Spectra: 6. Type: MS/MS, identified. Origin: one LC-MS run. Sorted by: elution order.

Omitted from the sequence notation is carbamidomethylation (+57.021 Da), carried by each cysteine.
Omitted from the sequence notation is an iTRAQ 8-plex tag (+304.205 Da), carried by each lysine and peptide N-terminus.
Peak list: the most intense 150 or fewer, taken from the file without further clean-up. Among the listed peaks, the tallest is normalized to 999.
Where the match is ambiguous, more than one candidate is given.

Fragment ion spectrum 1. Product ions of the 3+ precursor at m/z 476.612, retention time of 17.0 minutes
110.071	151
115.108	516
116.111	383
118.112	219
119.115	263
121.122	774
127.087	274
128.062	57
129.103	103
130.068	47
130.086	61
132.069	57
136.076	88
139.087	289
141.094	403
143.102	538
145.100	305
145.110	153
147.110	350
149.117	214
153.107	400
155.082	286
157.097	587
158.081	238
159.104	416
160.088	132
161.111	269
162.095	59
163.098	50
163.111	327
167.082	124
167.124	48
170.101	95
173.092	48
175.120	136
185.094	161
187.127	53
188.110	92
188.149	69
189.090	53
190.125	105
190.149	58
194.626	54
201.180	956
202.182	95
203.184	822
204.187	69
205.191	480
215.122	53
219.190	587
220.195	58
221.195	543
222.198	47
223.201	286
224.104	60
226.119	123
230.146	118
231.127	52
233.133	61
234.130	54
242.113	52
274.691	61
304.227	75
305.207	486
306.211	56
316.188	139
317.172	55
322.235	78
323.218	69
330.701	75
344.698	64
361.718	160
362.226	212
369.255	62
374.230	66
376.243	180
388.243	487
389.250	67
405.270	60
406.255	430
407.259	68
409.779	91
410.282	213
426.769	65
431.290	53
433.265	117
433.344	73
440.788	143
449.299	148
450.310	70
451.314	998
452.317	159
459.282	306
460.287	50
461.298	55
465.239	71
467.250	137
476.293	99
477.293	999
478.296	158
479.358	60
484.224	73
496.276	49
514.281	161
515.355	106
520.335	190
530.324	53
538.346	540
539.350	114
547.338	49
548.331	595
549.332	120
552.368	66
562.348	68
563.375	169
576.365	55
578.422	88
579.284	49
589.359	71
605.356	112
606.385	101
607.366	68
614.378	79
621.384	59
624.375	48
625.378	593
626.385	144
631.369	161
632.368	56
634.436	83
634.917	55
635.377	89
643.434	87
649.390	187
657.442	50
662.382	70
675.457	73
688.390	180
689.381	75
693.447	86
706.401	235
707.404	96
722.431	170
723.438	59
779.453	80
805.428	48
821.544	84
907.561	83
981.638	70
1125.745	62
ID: TAATGPSSK
Reliability: 99%
Annotated peaks:
451.314	y(1)
538.346	y(2)
625.378	y(3)
722.431	y(4)
361.718	y(4)²⁺
779.453	y(5)
406.255	b(1)
548.331	b(3)
706.401	b(5)
607.366	y(3)-H2O
459.282	b(2)-H2O
530.324	b(3)-H2O
631.369	b(4)-H2O
688.390	b(5)-H2O
449.299	a(2)
520.335	a(3)
224.104	internal GPS-H2O
242.113	internal GPS
115.108	reporter
116.111	reporter
118.112	reporter
119.115	reporter
121.122	reporter
407.259	b(1) M+1
452.317	y(1) M+1
460.287	b(2)-H2O M+1
539.350	y(2) M+1
549.332	b(3) M+1
626.385	y(3) M+1
632.368	b(4)-H2O M+1
707.404	b(5) M+1
723.438	y(4) M+1

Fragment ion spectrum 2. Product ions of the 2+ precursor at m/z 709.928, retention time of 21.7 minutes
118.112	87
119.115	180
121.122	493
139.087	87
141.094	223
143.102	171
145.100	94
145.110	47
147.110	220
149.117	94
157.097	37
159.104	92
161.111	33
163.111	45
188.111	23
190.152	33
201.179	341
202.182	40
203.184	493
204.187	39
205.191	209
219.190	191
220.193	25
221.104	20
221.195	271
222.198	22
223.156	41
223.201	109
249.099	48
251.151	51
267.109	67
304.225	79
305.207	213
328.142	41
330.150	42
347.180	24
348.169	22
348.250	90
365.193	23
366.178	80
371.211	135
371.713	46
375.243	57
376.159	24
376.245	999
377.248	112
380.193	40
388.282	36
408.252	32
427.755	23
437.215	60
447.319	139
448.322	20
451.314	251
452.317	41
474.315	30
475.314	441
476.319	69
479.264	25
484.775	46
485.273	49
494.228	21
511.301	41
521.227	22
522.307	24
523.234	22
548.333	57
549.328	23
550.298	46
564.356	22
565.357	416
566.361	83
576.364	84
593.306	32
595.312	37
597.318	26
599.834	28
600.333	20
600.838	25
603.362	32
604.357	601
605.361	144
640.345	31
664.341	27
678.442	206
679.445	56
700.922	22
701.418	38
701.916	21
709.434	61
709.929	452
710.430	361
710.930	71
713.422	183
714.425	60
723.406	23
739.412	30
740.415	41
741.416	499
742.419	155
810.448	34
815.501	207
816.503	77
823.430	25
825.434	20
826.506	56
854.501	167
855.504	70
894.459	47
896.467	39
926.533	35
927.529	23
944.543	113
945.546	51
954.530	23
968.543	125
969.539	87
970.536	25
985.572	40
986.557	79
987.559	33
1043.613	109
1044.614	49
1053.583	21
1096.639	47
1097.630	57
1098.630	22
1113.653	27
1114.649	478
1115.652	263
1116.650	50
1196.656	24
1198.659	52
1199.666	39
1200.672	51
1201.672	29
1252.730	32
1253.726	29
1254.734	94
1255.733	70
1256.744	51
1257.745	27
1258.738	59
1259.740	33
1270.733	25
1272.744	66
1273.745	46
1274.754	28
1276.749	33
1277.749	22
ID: AVEHINK
Reliability: 99%
Annotated peaks:
451.314	y(1)
565.357	y(2)
678.442	y(3)
815.501	y(4)
408.252	y(4)²⁺
944.543	y(5)
1043.613	y(6)
522.307	y(6)²⁺
376.245	b(1)
475.314	b(2)
604.357	b(3)
741.416	b(4)
371.211	b(4)²⁺
854.501	b(5)
427.755	b(5)²⁺
968.543	b(6)
484.775	b(6)²⁺
548.333	y(2)-NH3
926.533	y(5)-H2O
723.406	b(4)-H2O
348.250	a(1)
447.319	a(2)
576.364	a(3)
713.422	a(4)
826.506	a(5)
700.922	precursor-H2O²⁺
701.418	precursor-NH3²⁺
709.929	precursor²⁺
223.156	internal HI-CO
249.099	internal EH-H2O
251.151	internal HI
267.109	internal EH
365.193	internal HIN
366.178	internal VEH
380.193	internal EHI
118.112	reporter
119.115	reporter
121.122	reporter
371.713	b(4)²⁺ M+1
377.248	b(1) M+1
448.322	a(2) M+1
452.317	y(1) M+1
476.319	b(2) M+1
485.273	b(6)²⁺ M+1
566.361	y(2) M+1
605.361	b(3) M+1
679.445	y(3) M+1
701.916	precursor-NH3²⁺ M+1
710.430	precursor²⁺ M+1
710.930	precursor²⁺ M+2
714.425	a(4) M+1
742.419	b(4) M+1
816.503	y(4) M+1
855.504	b(5) M+1
927.529	y(5)-H2O M+1
945.546	y(5) M+1
969.539	b(6) M+1
970.536	b(6) M+2
1044.614	y(6) M+1

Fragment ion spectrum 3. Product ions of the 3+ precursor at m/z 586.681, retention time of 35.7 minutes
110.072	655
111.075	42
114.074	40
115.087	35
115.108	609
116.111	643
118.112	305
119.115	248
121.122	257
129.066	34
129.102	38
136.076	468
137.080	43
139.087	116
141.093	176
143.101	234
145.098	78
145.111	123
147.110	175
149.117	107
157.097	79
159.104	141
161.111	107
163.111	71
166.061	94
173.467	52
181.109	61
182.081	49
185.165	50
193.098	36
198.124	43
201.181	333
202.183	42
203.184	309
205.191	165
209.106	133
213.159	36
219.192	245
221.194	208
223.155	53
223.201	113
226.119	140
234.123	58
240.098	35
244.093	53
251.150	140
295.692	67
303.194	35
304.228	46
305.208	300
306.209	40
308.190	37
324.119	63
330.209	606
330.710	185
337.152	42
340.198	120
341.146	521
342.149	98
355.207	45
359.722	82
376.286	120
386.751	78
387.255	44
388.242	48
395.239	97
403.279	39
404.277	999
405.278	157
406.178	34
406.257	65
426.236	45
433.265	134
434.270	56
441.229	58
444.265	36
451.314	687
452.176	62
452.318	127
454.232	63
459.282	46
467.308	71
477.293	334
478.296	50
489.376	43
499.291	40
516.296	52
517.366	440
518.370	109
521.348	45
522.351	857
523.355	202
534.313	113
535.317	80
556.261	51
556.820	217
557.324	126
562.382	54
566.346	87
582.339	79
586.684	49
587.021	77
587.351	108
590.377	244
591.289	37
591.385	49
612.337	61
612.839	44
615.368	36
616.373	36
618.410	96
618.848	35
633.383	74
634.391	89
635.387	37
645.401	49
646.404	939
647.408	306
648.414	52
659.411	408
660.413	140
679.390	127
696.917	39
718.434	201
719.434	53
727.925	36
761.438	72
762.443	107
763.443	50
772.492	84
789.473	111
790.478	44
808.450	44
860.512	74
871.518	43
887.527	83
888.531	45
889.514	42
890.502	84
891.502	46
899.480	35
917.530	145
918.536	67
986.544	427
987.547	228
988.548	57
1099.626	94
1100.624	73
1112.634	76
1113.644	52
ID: VIEPQDIHAK
Reliability: 99%
Annotated peaks:
451.314	y(1)
522.351	y(2)
659.411	y(3)
330.209	y(3)²⁺
772.492	y(4)
386.751	y(4)²⁺
887.527	y(5)
444.265	y(5)²⁺
1112.634	y(7)
556.820	y(7)²⁺
404.277	b(1)
517.366	b(2)
646.404	b(3)
871.518	b(5)
986.544	b(6)
1099.626	b(7)
618.848	b(8)²⁺
499.291	y(6)-H2O²⁺
612.337	y(8)-H2O²⁺
376.286	a(1)
618.410	a(3)
586.684	precursor³⁺
198.124	internal PQ-CO
223.155	internal IH-CO
226.119	internal PQ
244.093	internal QD
251.150	internal IH
341.146	internal PQD
591.289	internal PQDIH
110.072	H immonium
115.108	reporter
116.111	reporter
118.112	reporter
119.115	reporter
121.122	reporter
111.075	H immonium M+1
330.710	y(3)²⁺ M+1
342.149	internal PQD M+1
387.255	y(4)²⁺ M+1
405.278	b(1) M+1
452.318	y(1) M+1
518.370	b(2) M+1
523.355	y(2) M+1
557.324	y(7)²⁺ M+1
587.021	precursor³⁺ M+1
587.351	precursor³⁺ M+2
612.839	y(8)-H2O²⁺ M+1
647.408	b(3) M+1
648.414	b(3) M+2
660.413	y(3) M+1
888.531	y(5) M+1
987.547	b(6) M+1
988.548	b(6) M+2
1100.624	b(7) M+1
1113.644	y(7) M+1

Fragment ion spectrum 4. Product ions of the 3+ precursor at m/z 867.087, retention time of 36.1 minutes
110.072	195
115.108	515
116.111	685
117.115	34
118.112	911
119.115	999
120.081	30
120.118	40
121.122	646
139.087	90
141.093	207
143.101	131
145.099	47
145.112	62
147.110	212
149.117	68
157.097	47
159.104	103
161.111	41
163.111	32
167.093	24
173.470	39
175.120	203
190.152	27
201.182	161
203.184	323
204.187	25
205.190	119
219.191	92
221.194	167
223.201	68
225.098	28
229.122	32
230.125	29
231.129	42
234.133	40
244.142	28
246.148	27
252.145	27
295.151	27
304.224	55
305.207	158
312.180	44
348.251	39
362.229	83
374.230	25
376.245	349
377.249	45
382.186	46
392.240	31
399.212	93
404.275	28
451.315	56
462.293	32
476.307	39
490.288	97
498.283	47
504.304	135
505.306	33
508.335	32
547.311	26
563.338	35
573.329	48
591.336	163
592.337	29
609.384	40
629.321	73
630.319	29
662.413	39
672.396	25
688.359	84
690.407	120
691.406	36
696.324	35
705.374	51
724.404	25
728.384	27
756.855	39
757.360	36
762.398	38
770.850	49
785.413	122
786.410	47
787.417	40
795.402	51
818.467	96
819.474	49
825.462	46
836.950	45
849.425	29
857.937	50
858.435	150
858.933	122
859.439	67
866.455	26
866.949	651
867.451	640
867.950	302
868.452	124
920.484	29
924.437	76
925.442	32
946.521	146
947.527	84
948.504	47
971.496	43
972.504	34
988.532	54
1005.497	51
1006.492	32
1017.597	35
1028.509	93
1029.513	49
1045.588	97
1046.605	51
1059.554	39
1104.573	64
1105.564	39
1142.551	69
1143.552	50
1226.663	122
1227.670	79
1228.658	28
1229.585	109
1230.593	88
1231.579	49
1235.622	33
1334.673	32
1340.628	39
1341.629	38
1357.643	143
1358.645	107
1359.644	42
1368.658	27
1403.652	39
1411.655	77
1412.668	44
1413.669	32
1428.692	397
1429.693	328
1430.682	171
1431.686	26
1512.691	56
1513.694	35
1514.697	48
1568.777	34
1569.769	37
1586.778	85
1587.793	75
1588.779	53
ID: SCSGVEFSTSGHAYTDTGK
Reliability: 90%
Annotated peaks:
451.315	y(1)
508.335	y(2)
609.384	y(3)
724.404	y(4)
825.462	y(5)
988.532	y(6)
1059.554	y(7)
392.240	b(1)
696.324	b(4)
795.402	b(5)
924.437	b(6)
1403.652	b(11)
770.850	b(12)²⁺
971.496	y(6)-NH3
1235.622	y(9)-H2O
110.072	H immonium
115.108	reporter
116.111	reporter
117.115	reporter
118.112	reporter
119.115	reporter
120.118	reporter
121.122	reporter
925.442	b(6) M+1
972.504	y(6)-NH3 M+1

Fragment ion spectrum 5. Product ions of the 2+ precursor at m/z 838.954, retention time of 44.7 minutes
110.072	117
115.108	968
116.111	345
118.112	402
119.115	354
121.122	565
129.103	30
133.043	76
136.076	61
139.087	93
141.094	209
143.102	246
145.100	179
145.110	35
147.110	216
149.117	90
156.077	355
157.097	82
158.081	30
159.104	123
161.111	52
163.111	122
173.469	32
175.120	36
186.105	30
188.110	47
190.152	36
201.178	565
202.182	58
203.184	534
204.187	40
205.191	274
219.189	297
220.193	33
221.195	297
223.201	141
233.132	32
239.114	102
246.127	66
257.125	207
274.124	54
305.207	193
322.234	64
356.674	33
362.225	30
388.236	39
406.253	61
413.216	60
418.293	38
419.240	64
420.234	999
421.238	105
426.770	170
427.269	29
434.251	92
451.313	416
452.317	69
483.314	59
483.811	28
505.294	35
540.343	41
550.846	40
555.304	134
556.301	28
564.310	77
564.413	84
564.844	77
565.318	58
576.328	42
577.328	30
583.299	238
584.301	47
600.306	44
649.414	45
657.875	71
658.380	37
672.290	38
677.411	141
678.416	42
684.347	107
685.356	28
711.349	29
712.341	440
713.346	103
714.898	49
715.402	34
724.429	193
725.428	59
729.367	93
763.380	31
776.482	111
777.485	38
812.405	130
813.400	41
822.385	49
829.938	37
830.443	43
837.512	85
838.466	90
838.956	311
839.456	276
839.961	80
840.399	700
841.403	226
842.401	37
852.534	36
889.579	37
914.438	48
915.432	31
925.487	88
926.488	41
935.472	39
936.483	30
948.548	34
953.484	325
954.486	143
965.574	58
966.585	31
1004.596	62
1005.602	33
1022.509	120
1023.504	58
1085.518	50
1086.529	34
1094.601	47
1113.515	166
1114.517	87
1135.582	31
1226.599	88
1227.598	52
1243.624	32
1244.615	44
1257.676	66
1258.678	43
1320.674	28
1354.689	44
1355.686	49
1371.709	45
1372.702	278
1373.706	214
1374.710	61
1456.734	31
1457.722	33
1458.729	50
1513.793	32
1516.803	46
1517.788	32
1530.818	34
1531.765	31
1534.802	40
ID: DYEQICLK
Reliability: 99%
Annotated peaks:
451.313	y(1)
724.429	y(3)
965.574	y(5)
1094.601	y(6)
1257.676	y(7)
420.234	b(1)
583.299	b(2)
712.341	b(3)
953.484	b(5)
1113.515	b(6)
1226.599	b(7)
948.548	y(5)-NH3
822.385	b(4)-H2O
935.472	b(5)-H2O
555.304	a(2)
684.347	a(3)
925.487	a(5)
1085.518	a(6)
830.443	precursor-NH3²⁺
838.956	precursor²⁺
133.043	C(cam) immonium
136.076	Y immonium
115.108	reporter
116.111	reporter
118.112	reporter
119.115	reporter
121.122	reporter
421.238	b(1) M+1
452.317	y(1) M+1
584.301	b(2) M+1
685.356	a(3) M+1
713.346	b(3) M+1
725.428	y(3) M+1
839.456	precursor²⁺ M+1
839.961	precursor²⁺ M+2
926.488	a(5) M+1
936.483	b(5)-H2O M+1
954.486	b(5) M+1
966.585	y(5) M+1
1086.529	a(6) M+1
1114.517	b(6) M+1
1227.598	b(7) M+1
1258.678	y(7) M+1

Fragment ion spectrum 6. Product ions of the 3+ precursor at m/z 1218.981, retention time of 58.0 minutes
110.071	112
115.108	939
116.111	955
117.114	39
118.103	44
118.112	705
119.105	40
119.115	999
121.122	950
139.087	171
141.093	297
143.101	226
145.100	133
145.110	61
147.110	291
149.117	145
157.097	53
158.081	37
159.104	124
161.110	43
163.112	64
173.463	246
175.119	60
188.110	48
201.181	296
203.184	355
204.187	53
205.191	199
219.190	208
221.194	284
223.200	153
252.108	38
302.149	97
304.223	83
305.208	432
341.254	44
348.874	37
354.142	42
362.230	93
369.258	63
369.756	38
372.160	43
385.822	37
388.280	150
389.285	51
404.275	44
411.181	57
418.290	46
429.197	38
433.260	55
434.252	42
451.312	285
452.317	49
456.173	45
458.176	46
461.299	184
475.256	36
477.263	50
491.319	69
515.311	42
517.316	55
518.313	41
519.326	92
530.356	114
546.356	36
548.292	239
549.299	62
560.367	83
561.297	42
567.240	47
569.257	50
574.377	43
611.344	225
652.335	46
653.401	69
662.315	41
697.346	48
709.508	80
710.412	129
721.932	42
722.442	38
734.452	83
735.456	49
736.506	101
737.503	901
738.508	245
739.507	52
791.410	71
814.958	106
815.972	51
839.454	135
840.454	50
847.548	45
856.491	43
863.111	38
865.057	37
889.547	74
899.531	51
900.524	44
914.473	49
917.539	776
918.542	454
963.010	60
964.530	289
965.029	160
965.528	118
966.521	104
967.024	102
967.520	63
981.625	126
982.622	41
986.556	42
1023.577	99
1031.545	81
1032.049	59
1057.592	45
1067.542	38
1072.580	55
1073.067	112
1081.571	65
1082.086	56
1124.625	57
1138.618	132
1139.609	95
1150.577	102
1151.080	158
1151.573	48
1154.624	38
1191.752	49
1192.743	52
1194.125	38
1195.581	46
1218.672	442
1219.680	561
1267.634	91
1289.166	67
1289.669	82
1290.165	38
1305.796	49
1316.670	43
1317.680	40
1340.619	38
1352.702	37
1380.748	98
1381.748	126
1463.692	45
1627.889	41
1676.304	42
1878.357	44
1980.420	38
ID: KPFPINHGETSDETLLEDAIEVCK
Reliability: 99%
Annotated peaks:
451.312	y(1)
611.344	y(2)
710.412	y(3)
839.454	y(4)
1023.577	y(6)
1138.618	y(7)
1267.634	y(8)
1380.748	y(9)
737.503	b(1)
369.258	b(1)²⁺
981.625	b(3)
491.319	b(3)²⁺
1191.752	b(5)
1305.796	b(6)
653.401	b(6)²⁺
721.932	b(7)²⁺
814.958	b(9)²⁺
1081.571	b(14)²⁺
1316.670	b(18)²⁺
561.297	y(7)-NH3²⁺
856.491	b(10)-H2O²⁺
1072.580	b(14)-H2O²⁺
1073.067	b(14)-NH3²⁺
709.508	a(1)
429.197	internal LEDA
110.071	H immonium
305.208	tag ion
115.108	reporter
116.111	reporter
117.114	reporter
118.103	reporter
118.112	reporter
119.105	reporter
119.115	reporter
121.122	reporter
369.756	b(1)²⁺ M+1
452.317	y(1) M+1
738.508	b(1) M+1
739.507	b(1) M+2
840.454	y(4) M+1
982.622	b(3) M+1
1381.748	y(9) M+1

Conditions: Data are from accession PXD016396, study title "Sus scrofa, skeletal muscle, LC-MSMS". The sample was taken from Sus scrofa domesticus. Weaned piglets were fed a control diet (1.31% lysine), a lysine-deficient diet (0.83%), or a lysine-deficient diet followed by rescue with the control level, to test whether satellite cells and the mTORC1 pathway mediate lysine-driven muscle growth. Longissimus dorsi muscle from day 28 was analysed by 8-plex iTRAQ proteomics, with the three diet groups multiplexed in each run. Conditions of this sample: run type: fraction series; strain: Duroc x Landrace x Large White crossbred; material: longissimus dorsi skeletal muscle; multiplexed diets: control (1.31% lysine), lysine deficiency (0.83% lysine), lysine rescue, pooled reference; fraction: 10. The digesting enzyme was trypsin. Run on Orbitrap Fusion, fragmented with HCD.